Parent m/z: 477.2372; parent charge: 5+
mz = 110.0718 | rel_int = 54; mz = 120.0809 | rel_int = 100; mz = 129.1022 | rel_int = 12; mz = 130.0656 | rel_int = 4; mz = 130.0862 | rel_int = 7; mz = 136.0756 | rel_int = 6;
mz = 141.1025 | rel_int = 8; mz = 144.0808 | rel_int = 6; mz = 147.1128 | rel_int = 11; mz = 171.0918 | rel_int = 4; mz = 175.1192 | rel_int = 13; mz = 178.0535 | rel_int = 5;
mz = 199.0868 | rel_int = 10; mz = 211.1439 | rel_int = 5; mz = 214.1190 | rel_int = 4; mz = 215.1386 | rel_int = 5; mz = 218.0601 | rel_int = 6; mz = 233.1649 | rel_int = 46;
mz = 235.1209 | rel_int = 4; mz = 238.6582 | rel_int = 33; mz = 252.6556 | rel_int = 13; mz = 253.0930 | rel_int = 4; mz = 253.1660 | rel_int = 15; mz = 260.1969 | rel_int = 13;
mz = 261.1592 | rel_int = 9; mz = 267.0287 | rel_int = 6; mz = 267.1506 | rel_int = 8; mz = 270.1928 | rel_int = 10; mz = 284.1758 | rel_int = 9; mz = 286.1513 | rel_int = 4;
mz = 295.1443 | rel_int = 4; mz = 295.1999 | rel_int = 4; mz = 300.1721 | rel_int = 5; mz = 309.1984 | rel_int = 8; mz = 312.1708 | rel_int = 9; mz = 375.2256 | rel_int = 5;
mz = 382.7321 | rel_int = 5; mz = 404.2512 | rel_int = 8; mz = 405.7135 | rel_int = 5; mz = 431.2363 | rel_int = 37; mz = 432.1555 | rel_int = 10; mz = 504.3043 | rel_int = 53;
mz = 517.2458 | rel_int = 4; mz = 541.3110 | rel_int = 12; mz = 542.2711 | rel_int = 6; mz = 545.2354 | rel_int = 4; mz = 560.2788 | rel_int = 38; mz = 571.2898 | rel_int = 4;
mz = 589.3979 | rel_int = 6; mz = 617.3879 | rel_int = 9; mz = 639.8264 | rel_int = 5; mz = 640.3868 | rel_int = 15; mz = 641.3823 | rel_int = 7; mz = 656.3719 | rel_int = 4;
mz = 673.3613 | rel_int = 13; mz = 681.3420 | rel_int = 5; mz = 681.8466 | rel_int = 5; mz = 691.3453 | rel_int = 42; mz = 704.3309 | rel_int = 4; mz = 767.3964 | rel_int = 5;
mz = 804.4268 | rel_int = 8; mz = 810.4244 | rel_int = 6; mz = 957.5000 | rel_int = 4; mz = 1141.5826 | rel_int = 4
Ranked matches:
1. IRPHIFFDDHM(ox)FHIEGAQR (99%)
Modifications: oxidation on M11; Molecular formula: C108H156N32O28S; Monoisotopic mass: 2381.1488 Da; Error: +0.4 ppm; Protein: Cytosolic 5'-nucleotidase 1B (NT5C1B, Q96P26); Position in protein: 577-595; Organism: Homo sapiens; Measured neutral mass: 2381.150 Da; Order taken from the database: I1-R2, P3-H4, F7-D9, G16-Q18
Annotation:
| m/z | ion |
|---|---|
| 175.1192 | y(1) |
| 431.2363 | y(4) |
| 560.2788 | y(5) |
| 673.3613 | y(6) |
| 810.4244 | y(7) |
| 405.7135 | y(7)++ |
| 957.5000 | y(8) |
| 270.1928 | b(2) |
| 504.3043 | b(4) |
| 252.6556 | b(4)++ |
| 617.3879 | b(5) |
| 309.1984 | b(5)++ |
| 382.7321 | b(6)++ |
| 1141.5826 | b(9) |
| 571.2898 | b(9)++ |
| 639.8264 | b(10)++ |
| 286.1513 | y(2)-NH3 |
| 542.2711 | y(5)-H2O |
| 253.1660 | b(2)-NH3 |
| 704.3309 | b(11)-H2O++ |
| 589.3979 | a(5) |
| 233.1649 | int IF-CO |
| 235.1209 | int PH |
| 253.0930 | int DH |
| 261.1592 | int IF |
| 267.1506 | int FF-CO |
| 295.1443 | int FF |
| 110.0718 | Imm-H |
| 120.0809 | Imm-F |

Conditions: In terms of species, the sample is from Homo sapiens. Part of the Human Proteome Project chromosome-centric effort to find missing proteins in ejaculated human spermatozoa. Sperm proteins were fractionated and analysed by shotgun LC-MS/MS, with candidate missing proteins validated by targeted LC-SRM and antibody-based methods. Conditions of this sample: material: ejaculated spermatozoa. The protein sample was treated with trypsin for digestion. Fragmentation used: HCD.